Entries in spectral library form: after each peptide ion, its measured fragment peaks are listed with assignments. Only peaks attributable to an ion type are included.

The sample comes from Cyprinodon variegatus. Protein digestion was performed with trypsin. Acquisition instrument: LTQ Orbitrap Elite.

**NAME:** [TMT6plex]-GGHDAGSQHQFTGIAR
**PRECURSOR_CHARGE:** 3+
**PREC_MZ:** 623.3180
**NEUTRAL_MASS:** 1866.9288
m/e|relative abundance|label
101.071|10|imm(Q)
110.071|100|imm(H)
175.119|36|y1
229.129|21|y2-NH3
230.171|11|whole tag
241.139|28|b3++
266.125|13|int QH
298.653|51|b4++
334.171|21|b5++
344.215|13|b2
397.195|17|b7-H2O++
481.272|14|b3
517.310|21|y5
596.300|53|b4
664.378|67|y6
724.357|59|b6
775.408|23|y7-NH3
783.395|17|a7
792.438|42|y7
793.379|22|b7-H2O
811.392|16|b7
911.453|19|a8
929.498|15|y8
939.448|28|b8
Match confidence: very strong